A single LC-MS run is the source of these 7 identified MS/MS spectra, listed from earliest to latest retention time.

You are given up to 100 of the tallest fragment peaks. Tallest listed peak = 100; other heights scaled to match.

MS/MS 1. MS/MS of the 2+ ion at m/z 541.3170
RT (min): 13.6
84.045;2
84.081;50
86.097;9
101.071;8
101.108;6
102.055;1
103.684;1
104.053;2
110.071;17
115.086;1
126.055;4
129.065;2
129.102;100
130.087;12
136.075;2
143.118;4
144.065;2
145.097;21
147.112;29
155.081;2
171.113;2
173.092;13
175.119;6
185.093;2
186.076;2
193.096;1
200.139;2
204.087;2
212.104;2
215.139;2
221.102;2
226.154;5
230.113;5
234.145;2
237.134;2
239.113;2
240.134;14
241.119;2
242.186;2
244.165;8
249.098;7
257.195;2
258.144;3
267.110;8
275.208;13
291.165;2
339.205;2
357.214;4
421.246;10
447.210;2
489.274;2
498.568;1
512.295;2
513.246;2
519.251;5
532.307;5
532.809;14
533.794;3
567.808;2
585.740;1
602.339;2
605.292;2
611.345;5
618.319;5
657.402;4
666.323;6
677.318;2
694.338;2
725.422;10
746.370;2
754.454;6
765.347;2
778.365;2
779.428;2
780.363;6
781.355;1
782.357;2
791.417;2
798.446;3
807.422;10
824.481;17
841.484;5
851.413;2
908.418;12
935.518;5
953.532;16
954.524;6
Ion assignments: 147.112 is y1 +K; 275.208 is y2 +K; 725.422 is y6; 824.481 is y7 +V; 953.532 is y8 +E; 258.144 is b2 +KE; 357.214 is b3 +V; 694.338 is b6 +SSY; 807.422 is b7 +I; 935.518 is b8 +K; 129.102 is y1-H2O; 130.087 is y1-NH3; 257.195 is y2-H2O; 240.134 is b2-H2O; 241.119 is b2-NH3; 339.205 is b3-H2O; 677.318 is b6-NH3; 101.108 is a1; 779.428 is a7; 532.307 is parent-H2O 2+; 532.809 is parent-NH3 2+; 84.045 is immonium E-H2O; 84.081 is immonium K-NH3; 86.097 is immonium L/I; 102.055 is immonium E; 136.075 is immonium Y
Peptide call: KEVSSYIKK (prob. 99%)
Molecular formula: C49H84N12O15
Precursor mass error: +1.4 ppm
Likely co-fragmented peptide: TAGANFNNGSK, charge 2, m/z 540.76; its peaks: 173.092 is b2; 230.113 is b3; 234.145 is y2; 291.165 is y3; 519.251 is y5; 666.323 is y6; 780.363 is y7; 908.418 is y9

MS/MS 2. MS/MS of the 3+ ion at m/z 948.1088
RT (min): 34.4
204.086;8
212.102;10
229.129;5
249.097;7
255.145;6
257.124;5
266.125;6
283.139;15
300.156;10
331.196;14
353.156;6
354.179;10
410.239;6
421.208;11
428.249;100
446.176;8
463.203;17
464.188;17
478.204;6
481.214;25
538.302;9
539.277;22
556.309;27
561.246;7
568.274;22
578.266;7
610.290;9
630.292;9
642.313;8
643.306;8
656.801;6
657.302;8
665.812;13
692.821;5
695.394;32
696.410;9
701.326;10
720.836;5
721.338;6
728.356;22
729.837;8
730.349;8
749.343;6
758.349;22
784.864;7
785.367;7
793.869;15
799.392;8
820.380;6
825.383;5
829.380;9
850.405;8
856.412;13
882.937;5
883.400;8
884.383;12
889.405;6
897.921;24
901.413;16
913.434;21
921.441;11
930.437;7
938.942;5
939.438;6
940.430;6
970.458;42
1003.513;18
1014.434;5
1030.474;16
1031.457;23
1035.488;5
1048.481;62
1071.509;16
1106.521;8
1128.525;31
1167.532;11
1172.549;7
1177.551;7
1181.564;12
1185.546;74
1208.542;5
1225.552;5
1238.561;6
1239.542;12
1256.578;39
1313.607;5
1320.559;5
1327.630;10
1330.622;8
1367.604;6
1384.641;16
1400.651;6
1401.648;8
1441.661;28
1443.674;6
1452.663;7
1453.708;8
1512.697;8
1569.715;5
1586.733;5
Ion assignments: 331.196 is y3 +PSK; 428.249 is y4 +P; 556.309 is y5 +Q; 728.356 is y7 +GD; 799.392 is y8 +A; 856.412 is y9 +G; 913.434 is y10 +G; 970.458 is y11 +G; 1071.509 is y12 +T; 1128.525 is y13 +G; 1185.546 is y14 +G; 1256.578 is y15 +A; 1327.630 is y16 +A; 1384.641 is y17 +G; 692.821 is y17 2+; 1441.661 is y18 +G; 721.338 is y18 2+; 1512.697 is y19 +A; 897.921 is y23 2+; 1181.564 is y28 2+; 266.125 is b2 +QH; 353.156 is b3 +S; 481.214 is b4 +Q; 578.266 is b5 +P; 901.413 is b8 +PPE; 1048.481 is b9 +F; 630.292 is b12 2+ +PGG; 1330.622 is b13 +A; 665.812 is b13 2+; 1401.648 is b14 +A; 701.326 is b14 2+; 729.837 is b15 2+ +G; 758.349 is b16 2+ +G; 1586.733 is b17 +A; 793.869 is b17 2+; 829.380 is b18 2+ +A; 410.239 is y4-H2O; 538.302 is y5-H2O; 539.277 is y5-NH3; 1167.532 is y14-H2O; 1238.561 is y15-H2O; 1367.604 is y17-NH3; 889.405 is y23-NH3 2+; 1172.549 is y28-H2O 2+; 249.097 is b2-NH3; 463.203 is b4-H2O; 464.188 is b4-NH3; 561.246 is b5-NH3; 657.302 is b6-H2O; 883.400 is b8-H2O; 884.383 is b8-NH3; 1030.474 is b9-H2O; 1031.457 is b9-NH3; 656.801 is b13-H2O 2+; 720.836 is b15-H2O 2+; 749.343 is b16-H2O 2+; 1569.715 is b17-NH3; 784.864 is b17-H2O 2+; 820.380 is b18-H2O 2+; 212.102 is internal-PGG; 257.124 is internal-GGAA; 283.139 is internal-PGGA; 354.179 is internal-PGGAA; 421.208 is internal-PPPE; 568.274 is internal-PPPEF; 785.367 is b17-H2O 2+ isotope
Peptide call: QHSQPPPEFPGGAAGGAAGGTGGGAGDQPPSK (prob. 99%)
Molecular formula: C120H180N38O43
Precursor mass error: -0.7 ppm
Protein's organism: Nasonia vitripennis

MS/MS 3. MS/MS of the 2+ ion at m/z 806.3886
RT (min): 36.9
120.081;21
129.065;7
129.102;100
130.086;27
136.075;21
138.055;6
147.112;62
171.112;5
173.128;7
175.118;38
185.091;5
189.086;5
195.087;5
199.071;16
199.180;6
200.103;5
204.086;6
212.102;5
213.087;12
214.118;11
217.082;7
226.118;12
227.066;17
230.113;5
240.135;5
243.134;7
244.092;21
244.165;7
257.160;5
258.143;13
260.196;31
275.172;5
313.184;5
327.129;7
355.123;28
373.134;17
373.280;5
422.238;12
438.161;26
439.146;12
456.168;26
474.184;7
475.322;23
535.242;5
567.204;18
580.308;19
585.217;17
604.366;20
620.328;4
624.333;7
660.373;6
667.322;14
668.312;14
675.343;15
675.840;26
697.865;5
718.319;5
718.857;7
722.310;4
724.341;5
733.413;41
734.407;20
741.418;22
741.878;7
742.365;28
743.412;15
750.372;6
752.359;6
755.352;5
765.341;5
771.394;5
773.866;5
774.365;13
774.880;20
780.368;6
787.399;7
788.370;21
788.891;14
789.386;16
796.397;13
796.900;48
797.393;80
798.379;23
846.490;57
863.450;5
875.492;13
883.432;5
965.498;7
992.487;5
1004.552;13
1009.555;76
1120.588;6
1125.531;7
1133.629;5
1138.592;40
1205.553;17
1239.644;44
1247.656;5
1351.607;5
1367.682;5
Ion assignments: 147.112 is y1 +K; 260.196 is y2 +I; 475.322 is y4 +SK; 604.366 is y5 +E; 733.413 is y6 +E; 846.490 is y7 +L; 1009.555 is y8 +Y; 1138.592 is y9 +E; 1239.644 is y10 +T; 620.328 is y10 2+; 741.878 is y12 2+ +DQ; 373.134 is b3 +EDQ; 474.184 is b4 +T; 129.102 is y1-H2O; 130.086 is y1-NH3; 1120.588 is y9-H2O; 675.343 is y11-H2O 2+; 675.840 is y11-NH3 2+; 227.066 is b2-H2O; 355.123 is b3-H2O; 456.168 is b4-H2O; 585.217 is b5-H2O; 724.341 is b12-H2O 2+; 217.082 is a2; 797.393 is parent-H2O 2+; 212.102 is internal-QT-H2O; 230.113 is internal-QT; 243.134 is internal-LE; 244.092 is internal-DQ; 535.242 is internal-EYLE; 136.075 is immonium Y
Peptide call: EDQTEYLEESKIK (prob. 99%)
Molecular formula: C69H110N16O28
Precursor mass error: -3.0 ppm
Protein's organism: Nasonia vitripennis

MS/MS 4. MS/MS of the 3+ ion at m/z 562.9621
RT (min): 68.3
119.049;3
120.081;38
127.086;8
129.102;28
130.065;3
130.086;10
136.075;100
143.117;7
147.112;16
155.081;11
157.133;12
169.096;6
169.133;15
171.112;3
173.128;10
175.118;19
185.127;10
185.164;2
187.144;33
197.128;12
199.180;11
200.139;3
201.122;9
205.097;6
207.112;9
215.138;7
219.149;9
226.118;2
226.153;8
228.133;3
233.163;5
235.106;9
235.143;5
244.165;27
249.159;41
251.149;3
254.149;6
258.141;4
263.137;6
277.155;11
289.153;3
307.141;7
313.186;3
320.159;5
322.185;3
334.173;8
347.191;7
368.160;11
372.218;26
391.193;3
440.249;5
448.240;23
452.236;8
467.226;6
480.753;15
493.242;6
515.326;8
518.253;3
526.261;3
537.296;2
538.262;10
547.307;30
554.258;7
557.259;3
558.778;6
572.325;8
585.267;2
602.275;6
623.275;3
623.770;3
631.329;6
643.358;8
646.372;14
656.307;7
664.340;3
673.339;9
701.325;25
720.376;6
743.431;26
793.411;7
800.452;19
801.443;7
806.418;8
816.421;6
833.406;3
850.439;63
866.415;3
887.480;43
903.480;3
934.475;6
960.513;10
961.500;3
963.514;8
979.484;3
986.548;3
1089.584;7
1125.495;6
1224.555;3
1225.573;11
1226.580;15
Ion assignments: 147.112 is y1 +K; 347.191 is y3 +AE; 448.240 is y4 +T; 547.307 is y5 +V; 646.372 is y6 +V; 743.431 is y7 +P; 372.218 is y7 2+; 800.452 is y8 +G; 887.480 is y9 +S; 986.548 is y10 +V; 205.097 is b2 +FG; 368.160 is b3 +Y; 467.226 is b4 +V; 701.325 is b6 +YA; 129.102 is y1-H2O; 130.086 is y1-NH3; 258.141 is y2-H2O; 254.149 is internal-GPV; 320.159 is internal-GYV; 334.173 is internal-VYA; 120.081 is immonium F; 136.075 is immonium Y
Peptide call: FGYVYAVSGPVVTAEK (prob. 99%)
Molecular formula: C80H119N17O23
Precursor mass error: -1.2 ppm
Protein's organism: Nasonia vitripennis

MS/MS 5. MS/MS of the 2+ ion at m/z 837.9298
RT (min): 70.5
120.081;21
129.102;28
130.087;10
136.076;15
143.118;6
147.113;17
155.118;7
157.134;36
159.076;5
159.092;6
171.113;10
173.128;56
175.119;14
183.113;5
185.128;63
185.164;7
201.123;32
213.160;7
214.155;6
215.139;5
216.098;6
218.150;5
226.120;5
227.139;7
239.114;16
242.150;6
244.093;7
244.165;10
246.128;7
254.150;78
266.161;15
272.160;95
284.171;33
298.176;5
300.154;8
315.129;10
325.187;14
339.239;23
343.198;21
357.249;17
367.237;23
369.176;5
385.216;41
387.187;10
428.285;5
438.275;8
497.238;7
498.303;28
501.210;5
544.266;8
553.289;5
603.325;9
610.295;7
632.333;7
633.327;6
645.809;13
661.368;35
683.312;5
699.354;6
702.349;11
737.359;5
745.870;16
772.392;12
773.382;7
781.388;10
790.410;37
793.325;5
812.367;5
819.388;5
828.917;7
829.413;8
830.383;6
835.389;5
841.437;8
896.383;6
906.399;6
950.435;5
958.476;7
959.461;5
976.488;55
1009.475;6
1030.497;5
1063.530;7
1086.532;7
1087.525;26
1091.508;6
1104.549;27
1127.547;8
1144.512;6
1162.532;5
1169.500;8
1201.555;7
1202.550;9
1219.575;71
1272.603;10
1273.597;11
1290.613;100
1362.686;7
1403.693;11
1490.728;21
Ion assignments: 147.113 is y1 +K; 284.171 is y2 +H; 385.216 is y3 +T; 498.303 is y4 +L; 661.368 is y5 +Y; 790.410 is y6 +E; 976.488 is y7 +W; 1104.549 is y8 +Q; 1219.575 is y9 +D; 610.295 is y9 2+; 645.809 is y10 2+ +A; 1403.693 is y11 +I; 702.349 is y11 2+; 1490.728 is y12 +S; 745.870 is y12 2+; 781.388 is y13 2+ +A; 185.128 is b2 +LA; 272.160 is b3 +S; 129.102 is y1-H2O; 130.087 is y1-NH3; 266.161 is y2-H2O; 772.392 is y6-H2O; 773.382 is y6-NH3; 958.476 is y7-H2O; 959.461 is y7-NH3; 1086.532 is y8-H2O; 1087.525 is y8-NH3; 544.266 is y8-NH3 2+; 1201.555 is y9-H2O; 1202.550 is y9-NH3; 737.359 is y12-NH3 2+; 254.150 is b3-H2O; 367.237 is b4-H2O; 438.275 is b5-H2O; 1273.597 is b11-NH3; 157.134 is a2; 244.165 is a3; 828.917 is parent-H2O 2+; 829.413 is parent-NH3 2+; 159.076 is internal-AS; 173.128 is internal-SI-CO; 183.113 is internal-SI-H2O; 201.123 is internal-SI; 215.139 is internal-LT; 216.098 is internal-DQ-CO; 239.114 is internal-TH; 244.093 is internal-DQ; 300.154 is internal-IAD; 315.129 is internal-ADQ; 343.198 is internal-ASIA; 387.187 is internal-SIAD; 501.210 is internal-ADQW; 136.076 is immonium Y; 159.092 is immonium W
Peptide call: LASIADQWEYLTHK (prob. 99%)
Molecular formula: C77H115N19O23
Precursor mass error: +2.2 ppm

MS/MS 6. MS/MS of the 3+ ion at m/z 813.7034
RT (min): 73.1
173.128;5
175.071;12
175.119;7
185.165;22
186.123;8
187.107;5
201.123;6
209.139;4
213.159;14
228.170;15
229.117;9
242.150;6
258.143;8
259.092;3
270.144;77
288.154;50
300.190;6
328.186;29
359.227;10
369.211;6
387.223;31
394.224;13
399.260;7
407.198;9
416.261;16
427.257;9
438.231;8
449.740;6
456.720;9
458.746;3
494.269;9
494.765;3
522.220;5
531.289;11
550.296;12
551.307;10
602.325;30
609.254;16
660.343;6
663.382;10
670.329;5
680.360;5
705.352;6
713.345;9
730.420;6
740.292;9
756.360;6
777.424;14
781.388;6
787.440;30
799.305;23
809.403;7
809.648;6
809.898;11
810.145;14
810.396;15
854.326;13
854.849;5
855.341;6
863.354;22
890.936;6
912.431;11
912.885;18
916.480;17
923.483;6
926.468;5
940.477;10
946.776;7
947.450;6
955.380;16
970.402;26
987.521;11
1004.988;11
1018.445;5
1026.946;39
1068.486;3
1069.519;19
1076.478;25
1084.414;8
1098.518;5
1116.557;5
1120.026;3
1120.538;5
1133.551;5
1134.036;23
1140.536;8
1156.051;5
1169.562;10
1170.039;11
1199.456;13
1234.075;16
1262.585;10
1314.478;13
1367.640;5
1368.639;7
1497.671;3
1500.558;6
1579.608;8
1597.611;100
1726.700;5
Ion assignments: 407.198 is y3 +MEK; 522.220 is y4 +D; 609.254 is y5 +S; 740.292 is y6 +M; 854.326 is y7 +N; 955.380 is y8 +T; 1084.414 is y9 +E; 1199.456 is y10 +D; 1314.478 is y11 +D; 1500.558 is y12 +W; 1597.611 is y13 +P; 799.305 is y13 2+; 863.354 is y14 2+ +K; 912.885 is y15 2+ +V; 970.402 is y16 2+ +D; 1026.946 is y17 2+ +I; 1076.478 is y18 2+ +V; 175.071 is b2 +SS; 288.154 is b3 +I; 387.223 is b4 +V; 258.143 is y2-H2O; 1579.608 is y13-H2O; 854.849 is y14-NH3 2+; 270.144 is b3-H2O; 369.211 is b4-H2O; 359.227 is a4; 173.128 is internal-SI-CO; 185.165 is internal-IV-CO; 201.123 is internal-SI; 213.159 is internal-IV; 228.170 is internal-VK; 229.117 is internal-ID; 300.190 is internal-SIV; 328.186 is internal-VID; 427.257 is internal-VIDV
Peptide call: SSIVIDVKPWDDETNMSDMEK (prob. 99%)
Molecular formula: C103H163N25O39S2
Precursor mass error: -4.0 ppm
Protein's organism: Nasonia vitripennis
Likely co-fragmented peptide: HVAELLNYESDDQLEELYQK, charge 3, m/z 812.72; its peaks: 438.231 is y3; 550.296 is b5; 663.382 is b6; 680.360 is y5; 777.424 is b7; 809.403 is y6

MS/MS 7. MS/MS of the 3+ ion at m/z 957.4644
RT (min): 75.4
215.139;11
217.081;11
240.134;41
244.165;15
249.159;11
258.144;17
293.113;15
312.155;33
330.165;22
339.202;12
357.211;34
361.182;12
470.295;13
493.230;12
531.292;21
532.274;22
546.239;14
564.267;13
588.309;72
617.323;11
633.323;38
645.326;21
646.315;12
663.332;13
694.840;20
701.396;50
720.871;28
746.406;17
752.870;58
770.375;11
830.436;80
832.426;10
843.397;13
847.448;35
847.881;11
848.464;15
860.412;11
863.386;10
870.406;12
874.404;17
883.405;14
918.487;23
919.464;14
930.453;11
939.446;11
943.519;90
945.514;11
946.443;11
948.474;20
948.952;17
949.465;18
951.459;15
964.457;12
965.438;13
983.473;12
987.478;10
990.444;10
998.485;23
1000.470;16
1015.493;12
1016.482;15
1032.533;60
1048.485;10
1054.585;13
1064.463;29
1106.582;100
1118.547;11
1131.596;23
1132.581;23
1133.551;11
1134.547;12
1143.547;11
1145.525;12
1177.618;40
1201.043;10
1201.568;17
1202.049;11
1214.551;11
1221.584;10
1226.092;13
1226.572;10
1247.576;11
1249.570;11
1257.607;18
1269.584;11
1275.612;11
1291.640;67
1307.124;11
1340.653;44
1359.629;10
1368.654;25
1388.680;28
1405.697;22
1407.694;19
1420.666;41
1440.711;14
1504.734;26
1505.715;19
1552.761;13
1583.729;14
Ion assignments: 361.182 is y3 +GER; 531.292 is y5 +GL; 588.309 is y6 +G; 701.396 is y7 +L; 830.436 is y8 +E; 943.519 is y9 +L; 1106.582 is y10 +Y; 1177.618 is y11 +A; 1291.640 is y12 +N; 1405.697 is y13 +N; 1552.761 is y14 +F; 1143.547 is y20 2+; 1201.043 is y21 2+ +D; 1257.607 is y22 2+ +L; 1307.124 is y23 2+ +V; 258.144 is b2 +EK; 357.211 is b3 +V; 470.295 is b4 +L; 843.397 is b7 +DEE; 990.444 is b8 +M[Oxidation]; 1118.547 is b9 +K; 1247.576 is b10 +E; 1388.680 is y13-NH3; 694.840 is y13-NH3 2+; 1134.547 is y20-H2O 2+; 240.134 is b2-H2O; 339.202 is b3-H2O; 874.404 is b15-NH3 2+; 1275.612 is b23-NH3 2+; 951.459 is parent-H2O 3+
Peptide call: EKVLDEEM[Oxidation]KEAFNNAYLELGGLGER (prob. 99%)
Molecular formula: C124H196N32O44S
Precursor mass error: -3.1 ppm
Likely co-fragmented peptide: DTLYEC[Carbamidomethyl]VNATITGAQEK, charge 2, m/z 956.95; its peaks: 217.081 is b2; 330.165 is b3; 493.230 is b4; 532.274 is y5; 633.323 is y6; 746.406 is y7; 847.448 is y8; 918.487 is y9; 1032.533 is y10; 1131.596 is y11; 1420.666 is y13; 1583.729 is y14

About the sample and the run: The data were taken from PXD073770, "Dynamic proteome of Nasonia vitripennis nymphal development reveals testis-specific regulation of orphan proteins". The analysed material came from Nasonia vitripennis. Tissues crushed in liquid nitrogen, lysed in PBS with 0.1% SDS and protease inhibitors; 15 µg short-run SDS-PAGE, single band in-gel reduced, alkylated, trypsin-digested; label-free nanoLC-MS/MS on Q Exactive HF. Proteins were subjected to digestion with trypsin. Instrument | Q Exactive HF.